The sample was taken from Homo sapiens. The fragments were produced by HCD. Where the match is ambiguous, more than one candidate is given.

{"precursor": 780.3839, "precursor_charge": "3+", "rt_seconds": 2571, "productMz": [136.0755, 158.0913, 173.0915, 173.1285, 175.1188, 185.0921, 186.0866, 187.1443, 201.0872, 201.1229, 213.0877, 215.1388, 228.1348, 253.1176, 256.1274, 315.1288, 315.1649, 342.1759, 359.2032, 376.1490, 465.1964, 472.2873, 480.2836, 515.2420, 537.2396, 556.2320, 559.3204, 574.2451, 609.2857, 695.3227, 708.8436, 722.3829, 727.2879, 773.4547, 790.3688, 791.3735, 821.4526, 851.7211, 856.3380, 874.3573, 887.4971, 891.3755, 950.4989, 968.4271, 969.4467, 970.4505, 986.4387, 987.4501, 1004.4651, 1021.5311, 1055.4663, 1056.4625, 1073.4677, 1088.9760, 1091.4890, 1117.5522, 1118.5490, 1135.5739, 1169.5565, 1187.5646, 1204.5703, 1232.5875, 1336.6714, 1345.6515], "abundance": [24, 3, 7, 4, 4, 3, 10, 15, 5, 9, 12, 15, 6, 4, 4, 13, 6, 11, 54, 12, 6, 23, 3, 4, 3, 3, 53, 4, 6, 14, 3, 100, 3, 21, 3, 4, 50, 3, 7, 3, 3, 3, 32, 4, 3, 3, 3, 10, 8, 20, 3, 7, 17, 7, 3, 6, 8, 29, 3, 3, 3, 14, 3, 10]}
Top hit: ATTEGNSTELSINAEVYSLPSR
P(correct): 99%
Modifications: none
Theoretical neutral mass: 2338.1288 Da
Explained intensity: 69%
Bond coverage: 13 of 21
Source protein: Proteasome assembly chaperone 2 (PSMG2, Q969U7)
Position in protein: 62-83
Taxon: Homo sapiens
Measured neutral mass: 2338.130 Da
Peak assignments:
136.0755  immonium Y
158.0913  y1-NH3
173.0915  b2
173.1285  int(LS-CO)
175.1188  y1
185.0921  int(PS)
186.0866  int(NA)
201.0872  int(AE)
201.1229  int(LS)
228.1348  y4-NH3++
256.1274  b3-H2O
315.1288  int(NAE)
315.1649  int(SIN)
342.1759  y3-NH3
359.2032  y3
472.2873  y4
556.2320  b6-H2O
559.3204  y5
574.2451  b6
722.3829  y6
821.4526  y7
891.3755  b9
950.4989  y8
986.4387  b10-H2O
1021.5311  y9
1073.4677  b11-H2O
1091.4890  b11
1118.5490  y10-NH3
1135.5739  y10
1204.5703  b12